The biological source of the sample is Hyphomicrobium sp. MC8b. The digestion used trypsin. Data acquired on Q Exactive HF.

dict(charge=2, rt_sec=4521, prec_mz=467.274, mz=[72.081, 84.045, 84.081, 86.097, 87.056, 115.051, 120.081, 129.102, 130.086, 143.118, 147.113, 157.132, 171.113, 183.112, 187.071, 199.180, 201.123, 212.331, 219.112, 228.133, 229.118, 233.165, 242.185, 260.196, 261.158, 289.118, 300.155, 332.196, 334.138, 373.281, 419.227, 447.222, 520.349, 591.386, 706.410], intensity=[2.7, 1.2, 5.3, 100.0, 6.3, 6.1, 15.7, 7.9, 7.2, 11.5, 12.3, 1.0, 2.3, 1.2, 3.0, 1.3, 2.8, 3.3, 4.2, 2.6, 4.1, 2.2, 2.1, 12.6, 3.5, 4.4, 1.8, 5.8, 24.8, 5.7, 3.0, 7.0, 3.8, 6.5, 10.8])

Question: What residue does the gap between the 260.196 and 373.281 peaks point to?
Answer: Gap: 113.085 | Match: leucine or isoleucine (L/I) | Residue mass: 113.084

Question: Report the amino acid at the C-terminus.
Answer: It is lysine (K).

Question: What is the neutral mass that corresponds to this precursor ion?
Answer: 932.533 Da, where the mass equals 2 times (m/z − 1.00728).

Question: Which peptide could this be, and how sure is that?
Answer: GGLDAFLLK [almost certain, 99%]

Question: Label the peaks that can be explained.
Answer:
84.081 → Imm-K-NH3
86.097 → Imm-L/I
87.056 → a2
115.051 → b2
120.081 → Imm-F
129.102 → y1-H2O
130.086 → y1-NH3
143.118 → int(GL-CO)
147.113 → y1
171.113 → int(GL)
187.071 → int(DA)
201.123 → int(LD-CO)
219.112 → int(AF)
228.133 → b3
229.118 → int(LD)
233.165 → int(FL-CO)
242.185 → y2-H2O
260.196 → y2
261.158 → int(FL)
300.155 → int(LDA)
332.196 → int(AFL)
334.138 → int(DAF)
373.281 → y3
447.222 → int(LDAF)
520.349 → y4
591.386 → y5
706.410 → y6

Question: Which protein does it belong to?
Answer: Large ribosomal subunit protein bL28 (rpmB, A0A1I7NRV2, Hyphomicrobium facile), residues 63 to 71 (not unique: other genes encoding it, 1).

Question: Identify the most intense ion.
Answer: m/z 86.097 corresponds to Imm-L/I, i.e. the immonium ion of leucine or isoleucine.

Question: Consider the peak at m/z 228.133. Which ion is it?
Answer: Ion: b3. m/z: 228.133. Corresponds to the first 3 residues (GGL), charge 1+.

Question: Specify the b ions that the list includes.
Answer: b2 and b3.